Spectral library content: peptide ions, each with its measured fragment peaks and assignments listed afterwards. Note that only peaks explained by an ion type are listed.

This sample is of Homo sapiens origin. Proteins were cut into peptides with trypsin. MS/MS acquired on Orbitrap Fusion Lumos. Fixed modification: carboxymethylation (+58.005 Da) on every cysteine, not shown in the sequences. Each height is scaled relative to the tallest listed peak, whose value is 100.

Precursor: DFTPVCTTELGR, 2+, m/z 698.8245
120.08:9%(imm(F)) 169.13:17%(internal PV-CO) 175.12:10%(y1) 197.13:11%(internal PV) 235.11:48%(a2) 263.10:27%(b2) 364.15:12%(b3) 517.25:41%(y9^2)
558.77:13%(y10-H2O^2) 567.77:14%(y10^2) 575.31:8%(y5) 837.37:59%(y7) 936.44:13%(y8) 1033.49:100%(y9) 1134.54:9%(y10)
Assignment confidence: 99%